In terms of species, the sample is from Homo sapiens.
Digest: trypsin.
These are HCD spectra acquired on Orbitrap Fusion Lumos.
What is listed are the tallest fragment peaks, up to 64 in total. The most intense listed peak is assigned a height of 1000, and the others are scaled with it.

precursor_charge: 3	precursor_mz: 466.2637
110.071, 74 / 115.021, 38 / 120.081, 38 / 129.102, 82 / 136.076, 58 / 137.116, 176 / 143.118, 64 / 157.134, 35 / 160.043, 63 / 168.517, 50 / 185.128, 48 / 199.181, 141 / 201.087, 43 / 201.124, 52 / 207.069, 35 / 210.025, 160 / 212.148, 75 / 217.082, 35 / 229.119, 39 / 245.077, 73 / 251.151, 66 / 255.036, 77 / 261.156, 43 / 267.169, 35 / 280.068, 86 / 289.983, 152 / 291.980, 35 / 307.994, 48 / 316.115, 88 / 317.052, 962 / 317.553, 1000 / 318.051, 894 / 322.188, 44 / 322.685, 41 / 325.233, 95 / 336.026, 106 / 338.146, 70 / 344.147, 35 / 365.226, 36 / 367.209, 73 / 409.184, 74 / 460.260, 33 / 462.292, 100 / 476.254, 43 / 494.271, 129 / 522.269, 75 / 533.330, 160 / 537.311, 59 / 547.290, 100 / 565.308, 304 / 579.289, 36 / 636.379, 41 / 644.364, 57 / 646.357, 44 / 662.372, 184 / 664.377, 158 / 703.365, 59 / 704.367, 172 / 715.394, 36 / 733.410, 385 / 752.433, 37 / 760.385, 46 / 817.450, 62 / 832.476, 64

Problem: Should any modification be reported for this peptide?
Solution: Yes, the peptide bears a heavy SILAC label on K1 and a heavy SILAC label on K13.

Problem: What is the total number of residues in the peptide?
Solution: 13 residues in total.

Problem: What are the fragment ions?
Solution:
110.071 imm(H)
137.116 y1-H2O+
212.148 y2+
267.169 y5++
316.115 int DEA
322.188 int AHL
322.685 y6-H2O++
325.233 y3+
338.146 int EAH
365.226 b3+
367.209 y7++
409.184 int AEAH
460.260 p-H2O+++
462.292 y4+
494.271 b4+
533.330 y5+
537.311 a5+
565.308 b5+
636.379 a6+
644.364 y6-H2O+
662.372 y6+
664.377 b6+
715.394 y7-H2O+
733.410 y7+
832.476 y8+

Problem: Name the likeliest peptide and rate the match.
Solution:
  K(+8)LDEAVAEAHLGK(+8) - 99%

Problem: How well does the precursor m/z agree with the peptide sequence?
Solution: The calculated m/z is 466.2637, so the error is 0.0 ppm.

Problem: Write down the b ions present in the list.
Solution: b3, b4, b5 and b6.